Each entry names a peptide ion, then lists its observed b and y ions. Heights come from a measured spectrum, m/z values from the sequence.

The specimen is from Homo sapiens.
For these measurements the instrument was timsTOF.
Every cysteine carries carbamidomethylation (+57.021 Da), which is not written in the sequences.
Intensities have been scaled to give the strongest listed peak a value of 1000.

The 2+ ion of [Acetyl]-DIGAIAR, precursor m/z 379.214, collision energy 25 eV
> 246.156 [182] (y(2))
> 359.240 [390] (y(3))
> 399.187 [172] (b(4))
> 487.299 [1000] (y(5))
> 600.383 [203] (y(6))

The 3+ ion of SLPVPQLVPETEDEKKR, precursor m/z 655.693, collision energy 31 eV
> 298.176 [188] (b(3))
> 397.245 [195] (b(4))
> 431.309 [181] (y(3))
> 453.238 [315] (y(7)(2+))
> 560.352 [107] (y(4))
> 566.286 [153] (y(9)(2+))
> 615.820 [264] (y(10)(2+))
> 672.362 [276] (y(11)(2+))
> 675.378 [135] (y(5))
> 735.440 [128] (b(7))
> 736.391 [241] (y(12)(2+))
> 784.918 [921] (y(13)(2+))
> 834.452 [276] (y(14)(2+))
> 882.978 [1000] (y(15)(2+))
> 905.469 [153] (y(7))
> 1034.511 [63] (y(8))
> 1131.564 [258] (y(9))
> 1230.632 [211] (y(10))
> 1343.717 [91] (y(11))

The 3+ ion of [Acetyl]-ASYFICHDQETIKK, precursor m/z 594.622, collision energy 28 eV
> 499.767 [333] (y(8)(2+))
> 518.713 [463] (b(8)(2+))
> 579.782 [533] (y(9)(2+))
> 618.382 [219] (y(5))
> 636.324 [390] (y(10)(2+))
> 709.858 [337] (y(11)(2+))
> 791.390 [1000] (y(12)(2+))
> 834.906 [252] (y(13)(2+))
> 861.468 [374] (y(7))
> 998.527 [276] (y(8))
> 1158.557 [333] (y(9))

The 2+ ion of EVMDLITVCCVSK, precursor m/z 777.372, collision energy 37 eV
> 229.118 [166] (b(2))
> 333.213 [97] (y(3))
> 360.159 [136] (b(3))
> 475.186 [279] (b(4))
> 493.244 [169] (y(4))
> 588.270 [437] (b(5))
> 653.275 [323] (y(5))
> 701.354 [133] (b(6))
> 752.343 [196] (y(6))
> 802.401 [178] (b(7))
> 853.391 [1000] (y(7))
> 901.470 [76] (b(8))
> 966.475 [344] (y(8))
> 1061.501 [141] (b(9))
> 1079.559 [77] (y(9))
> 1194.586 [46] (y(10))
> 1320.600 [81] (b(11))
> 1325.626 [55] (y(11))